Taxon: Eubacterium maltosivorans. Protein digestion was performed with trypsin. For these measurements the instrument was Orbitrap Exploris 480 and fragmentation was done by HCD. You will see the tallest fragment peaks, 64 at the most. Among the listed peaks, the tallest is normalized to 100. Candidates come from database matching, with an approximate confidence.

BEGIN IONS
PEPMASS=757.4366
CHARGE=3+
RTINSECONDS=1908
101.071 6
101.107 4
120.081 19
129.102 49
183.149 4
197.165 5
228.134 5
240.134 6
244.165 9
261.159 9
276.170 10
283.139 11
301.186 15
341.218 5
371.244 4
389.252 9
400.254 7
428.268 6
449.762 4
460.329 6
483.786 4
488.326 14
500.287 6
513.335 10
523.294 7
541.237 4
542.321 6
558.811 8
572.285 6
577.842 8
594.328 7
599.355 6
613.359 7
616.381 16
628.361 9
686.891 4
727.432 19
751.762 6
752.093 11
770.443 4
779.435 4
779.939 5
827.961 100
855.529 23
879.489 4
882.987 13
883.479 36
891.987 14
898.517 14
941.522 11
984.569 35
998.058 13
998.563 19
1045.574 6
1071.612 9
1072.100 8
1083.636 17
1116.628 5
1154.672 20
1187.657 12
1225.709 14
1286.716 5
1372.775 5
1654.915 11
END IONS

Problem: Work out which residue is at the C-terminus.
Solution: That is lysine (K).

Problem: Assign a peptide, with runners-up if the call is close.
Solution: KFLVQPGQFAAVEKVDIVGPK
Conf.: high, 99%

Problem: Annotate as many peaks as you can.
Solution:
mz,ion
827.96,y16++
129.10,y1-H2O
883.48,y17-NH3++
984.57,y9
855.53,y8
1154.67,y11
998.56,y19++ M+1
120.08,imm F
727.43,y7
1083.64,y10
616.38,b5
301.19,y3
898.52,b8
488.33,b4
891.99,y17++
1225.71,y12
882.99,y17-H2O++
998.06,y19++
1187.66,b11
941.52,y18++
752.09,prec-NH3+++ M+1
1654.92,y16
283.14,internal QPG
513.34,y5
276.17,b2
1071.61,y20++
244.17,y2
628.36,y6
261.16,internal FL
389.25,b3
577.84,y11++
558.81,b10++
613.36,y12++
400.25,y4
523.29,b9++
594.33,b11++
1045.57,b9
599.36,b5-NH3
542.32,y10++
101.07,imm Q
428.27,y8++
460.33,a4
572.29,internal PGQFAA
751.76,prec-NH3+++
779.94,y15++ M+1
341.22,internal LVQ
228.13,internal VQ
1372.78,y13
1116.63,b10
1286.72,b12
686.89,y13++
101.11,a1
779.44,y15++
770.44,b7
371.24,b3-H2O
483.79,y9-H2O++
449.76,b8++
879.49,b16++

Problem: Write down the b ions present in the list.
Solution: b2, b3, b4, b5, b7, b8, b9, b10, b11, b12 and b16.